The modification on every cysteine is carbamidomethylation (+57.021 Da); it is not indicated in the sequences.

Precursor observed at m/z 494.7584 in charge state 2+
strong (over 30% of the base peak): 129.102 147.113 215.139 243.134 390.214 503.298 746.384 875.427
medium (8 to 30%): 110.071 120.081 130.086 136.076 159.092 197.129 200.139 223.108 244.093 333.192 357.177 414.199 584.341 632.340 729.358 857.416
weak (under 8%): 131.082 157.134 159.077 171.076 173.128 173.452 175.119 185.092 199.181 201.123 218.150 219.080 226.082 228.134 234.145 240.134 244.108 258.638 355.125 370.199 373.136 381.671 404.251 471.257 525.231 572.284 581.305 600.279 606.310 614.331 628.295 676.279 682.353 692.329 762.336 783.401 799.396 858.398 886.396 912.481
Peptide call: LENELGWK
P(correct): 99%
Could also be: none close
Mods: none; Calculated mass: 987.5025 Da; Precursor mass error: -0.3 ppm; Bonds covered: 7 of 7; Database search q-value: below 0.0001; Protein match: dTDP-glucose 4,6-dehydratase (rfbB2, A0AA86AP28); Residues: 307-314; Order not fixed by the main ion series: none
Assignments: 147.113 = y1 | 333.192 = y2 | 390.214 = y3 | 503.298 = y4 | 632.340 = y5 | 746.384 = y6 | 875.427 = y7 | 243.134 = b2 | 357.177 = b3 | 129.102 = y1-H2O | 130.086 = y1-NH3 | 614.331 = y5-H2O | 729.358 = y6-NH3 | 857.416 = y7-H2O | 858.398 = y7-NH3 | 215.139 = a2 | 226.082 = int. EN-H2O | 244.093 = int. EN | 244.108 = int. GW | 355.125 = int. ENE-H2O | 373.136 = int. ENE | 414.199 = int. NELG | 159.092 = immonium W

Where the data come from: Species listed for the study: Sulfurospirillum multivorans and Sulfurospirillum cavolei NBRC 109482. The sample: material: cells; extract: crude extract, short SDS gel cleanup. The sample was digested using trypsin. Mass spectrometer: Orbitrap Fusion. Fragmentation method: HCD.